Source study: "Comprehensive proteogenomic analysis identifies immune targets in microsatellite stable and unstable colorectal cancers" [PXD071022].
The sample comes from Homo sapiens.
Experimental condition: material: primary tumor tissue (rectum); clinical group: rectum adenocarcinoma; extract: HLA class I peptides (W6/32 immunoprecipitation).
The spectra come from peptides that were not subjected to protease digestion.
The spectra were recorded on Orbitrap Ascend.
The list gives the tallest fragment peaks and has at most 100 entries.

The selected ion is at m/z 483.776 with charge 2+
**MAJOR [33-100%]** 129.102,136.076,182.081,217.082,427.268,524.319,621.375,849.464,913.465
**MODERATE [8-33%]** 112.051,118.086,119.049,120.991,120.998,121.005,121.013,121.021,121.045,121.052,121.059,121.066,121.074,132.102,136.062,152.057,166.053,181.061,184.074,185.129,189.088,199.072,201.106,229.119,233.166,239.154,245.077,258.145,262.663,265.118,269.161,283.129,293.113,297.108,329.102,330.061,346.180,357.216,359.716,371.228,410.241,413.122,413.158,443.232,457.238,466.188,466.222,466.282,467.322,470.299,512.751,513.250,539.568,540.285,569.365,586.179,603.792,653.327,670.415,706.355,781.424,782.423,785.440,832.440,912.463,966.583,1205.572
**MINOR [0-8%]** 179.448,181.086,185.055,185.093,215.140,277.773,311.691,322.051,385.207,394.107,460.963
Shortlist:
1. KLANPPPMV	0.99
Elemental formula: C44H75N11O11S
Calculated mass: 965.5368 Da
Bonds covered: 5 of 8
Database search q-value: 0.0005
Protein match: Ankyrin-3 (ANK3, Q12955)
Protein positions: 1029-1037
Taxon: Homo sapiens
Assignments: y1 at 118.086; y3 at 346.180; y4 at 443.232; y5 at 540.285; b4 at 427.268; b5 at 524.319; b5 2+ at 262.663; b6 at 621.375; b7 2+ at 359.716; b8 at 849.464; b4-NH3 at 410.241; b8-NH3 at 832.440
Probably co-isolated: KEIVVTDY/2 at m/z 483.76, with y1 at 182.081; b2 at 258.145; y2 at 297.108; b3 at 371.228; b4 at 470.299; b5 at 569.365; b6 at 670.415; b7 at 785.440